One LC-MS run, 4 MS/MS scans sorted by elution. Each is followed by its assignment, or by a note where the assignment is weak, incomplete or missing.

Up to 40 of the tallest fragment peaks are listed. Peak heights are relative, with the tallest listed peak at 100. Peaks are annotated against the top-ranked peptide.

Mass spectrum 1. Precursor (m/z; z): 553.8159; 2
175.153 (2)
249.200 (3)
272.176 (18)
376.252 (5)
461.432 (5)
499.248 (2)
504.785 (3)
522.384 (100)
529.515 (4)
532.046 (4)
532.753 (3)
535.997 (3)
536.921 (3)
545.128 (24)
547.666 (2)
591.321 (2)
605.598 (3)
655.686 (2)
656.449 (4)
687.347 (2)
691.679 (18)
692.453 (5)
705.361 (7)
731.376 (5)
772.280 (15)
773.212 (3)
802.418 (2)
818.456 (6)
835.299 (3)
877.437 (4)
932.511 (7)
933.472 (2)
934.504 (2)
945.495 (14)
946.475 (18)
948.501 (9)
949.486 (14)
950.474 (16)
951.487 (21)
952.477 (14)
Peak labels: 731.376 = y6, 376.252 = b1 +[+304.2071]-A, 591.321 = b3 +SQ, 705.361 = b4 +N, 818.456 = b5 +I, 932.511 = b6 +N, 499.248 = y4-NH3, 687.347 = b4-H2O
Best match: [+304.2071]-ASQNINR (70%); [+304.2071]-AEEARAR (15%)
Neutral mass: 1105.617 Da

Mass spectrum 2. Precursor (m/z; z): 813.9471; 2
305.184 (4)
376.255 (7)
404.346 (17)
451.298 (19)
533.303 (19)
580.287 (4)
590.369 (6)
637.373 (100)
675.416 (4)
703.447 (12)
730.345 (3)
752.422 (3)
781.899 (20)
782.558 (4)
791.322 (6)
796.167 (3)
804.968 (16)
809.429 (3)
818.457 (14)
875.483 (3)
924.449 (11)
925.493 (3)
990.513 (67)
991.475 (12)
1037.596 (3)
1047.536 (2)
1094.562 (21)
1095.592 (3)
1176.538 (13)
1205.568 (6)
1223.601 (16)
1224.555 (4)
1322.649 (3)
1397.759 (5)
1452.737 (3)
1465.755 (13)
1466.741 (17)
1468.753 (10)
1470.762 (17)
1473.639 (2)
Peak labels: 637.373 = y3 +GEK[+304.2071], 752.422 = y4 +D, 809.429 = y5 +G, 924.449 = y6 +D, 1094.562 = y8 +GL, 1223.601 = y9 +E, 590.369 = b3 +[+304.2071]-VEG, 703.447 = b4 +L, 818.457 = b5 +D, 875.483 = b6 +G, 990.513 = b7 +D, 1047.536 = b8 +G, 1176.538 = b9 +E, 1205.568 = y9-H2O, 804.968 = precursor-H2O^2
Best match: [+304.2071]-VEGLDGDGEK[+304.2071] (99%)
Modified residues: a TMTpro tag on the N-terminus and a TMTpro tag on K10
Calculated mass: 1625.8758 Da
Mass error: +2.4 ppm
Source protein: Alpha-2-macroglobulin receptor-associated protein (Lrpap1, Q99068)
Neutral mass: 1625.880 Da
Order taken from the database: none

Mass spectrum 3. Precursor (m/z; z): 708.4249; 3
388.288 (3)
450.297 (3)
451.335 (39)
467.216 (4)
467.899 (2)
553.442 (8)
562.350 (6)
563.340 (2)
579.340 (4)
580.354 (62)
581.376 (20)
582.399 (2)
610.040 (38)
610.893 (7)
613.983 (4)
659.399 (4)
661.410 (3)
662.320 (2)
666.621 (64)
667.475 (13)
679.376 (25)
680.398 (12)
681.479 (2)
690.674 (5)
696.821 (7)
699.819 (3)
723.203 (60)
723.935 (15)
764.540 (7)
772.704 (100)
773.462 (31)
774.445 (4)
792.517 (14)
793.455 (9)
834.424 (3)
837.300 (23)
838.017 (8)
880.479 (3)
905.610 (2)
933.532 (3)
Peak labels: 451.335 = y1 +K[+304.2071], 580.354 = y2 +E, 792.517 = y4 +LV, 905.610 = y5 +I, 933.532 = b6, 562.350 = y2-H2O, 563.340 = y2-NH3, 661.410 = y3-H2O
Best match: [+304.2071]-SSNIQVGDLILVEK[+304.2071] (90%)
Modified residues: a TMTpro tag on the N-terminus and a TMTpro tag on K14
Calculated mass: 2122.2495 Da
Mass error: +1.6 ppm
Neutral mass: 2122.253 Da
Order taken from the database: S1-V6, G7-L9, L11-V12

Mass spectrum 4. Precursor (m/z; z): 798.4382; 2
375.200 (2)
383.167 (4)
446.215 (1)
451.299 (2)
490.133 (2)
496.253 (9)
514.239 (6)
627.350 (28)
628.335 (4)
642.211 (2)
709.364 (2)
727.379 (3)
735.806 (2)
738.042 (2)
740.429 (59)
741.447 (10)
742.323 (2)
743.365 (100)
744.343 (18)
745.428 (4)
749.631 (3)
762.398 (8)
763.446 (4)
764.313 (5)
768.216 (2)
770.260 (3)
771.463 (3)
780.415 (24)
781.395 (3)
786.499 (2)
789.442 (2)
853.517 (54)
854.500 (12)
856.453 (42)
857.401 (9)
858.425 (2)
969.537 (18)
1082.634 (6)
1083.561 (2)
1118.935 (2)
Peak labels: 375.200 = y3 +AER, 743.365 = y7, 856.453 = y8 +L, 969.537 = y9 +L, 1082.634 = y10 +L, 514.239 = b5, 627.350 = b6 +L, 740.429 = b7 +L, 853.517 = b8 +L, 383.167 = b4-H2O, 496.253 = b5-H2O, 789.442 = precursor-H2O^2
Best match: [+42.0106]-AEASLLLLPEAAAER (90%)
Modified residues: acetylation on the N-terminus
Calculated mass: 1594.8566 Da
Mass error: +3.3 ppm
Neutral mass: 1594.862 Da
Order taken from the database: A1-L5, P9-A12, A13-R15

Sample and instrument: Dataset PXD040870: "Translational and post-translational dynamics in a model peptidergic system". In terms of species, the sample is from Rattus norvegicus. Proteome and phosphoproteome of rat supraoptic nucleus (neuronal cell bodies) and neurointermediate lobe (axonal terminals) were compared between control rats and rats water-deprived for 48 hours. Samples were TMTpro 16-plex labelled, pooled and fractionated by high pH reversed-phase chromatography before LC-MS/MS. The digest was prepared with trypsin. Fragmentation was carried out by CID, with Orbitrap Fusion Lumos as the instrument.